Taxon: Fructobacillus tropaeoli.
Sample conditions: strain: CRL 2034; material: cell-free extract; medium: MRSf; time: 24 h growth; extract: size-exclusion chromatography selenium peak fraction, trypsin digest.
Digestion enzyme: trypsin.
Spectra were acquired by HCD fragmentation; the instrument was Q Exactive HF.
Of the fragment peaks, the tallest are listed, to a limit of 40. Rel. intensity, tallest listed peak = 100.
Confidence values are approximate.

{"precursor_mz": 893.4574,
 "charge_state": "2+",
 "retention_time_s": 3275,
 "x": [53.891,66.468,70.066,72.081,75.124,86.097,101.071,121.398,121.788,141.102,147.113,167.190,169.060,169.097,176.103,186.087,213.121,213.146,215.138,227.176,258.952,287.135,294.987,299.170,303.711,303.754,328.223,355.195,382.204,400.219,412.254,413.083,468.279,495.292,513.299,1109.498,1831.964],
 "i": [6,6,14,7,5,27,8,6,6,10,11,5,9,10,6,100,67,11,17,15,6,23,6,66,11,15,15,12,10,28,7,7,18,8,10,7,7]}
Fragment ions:
- immonium P, 70.066
- immonium V, 72.081
- immonium L/I, 86.097
- immonium Q, 101.071
- int(PA-CO), 141.102
- y(1), 147.113
- b(2)-NH3, 169.060
- int(PA), 169.097
- b(2), 186.087
- int(LT), 215.138
- int(LL), 227.176
- b(3), 299.170
- int(LLT), 328.223
- b(4), 412.254
- b(5)-H2O, 495.292
- b(5), 513.299
Plausible peptides:
1. GQLLTPAPADENVDFAK - 90%
Formula: C79H124N20O27 | Share of listed intensity explained: 55% | Bond coverage: 5 of 16 | Source protein: GTP-binding protein YqeH (FTRO_0060290, A0A3F3HGW9) | Protein positions: 334-350 | Species: Fructobacillus tropaeoli | Neutral mass: 1784.900 Da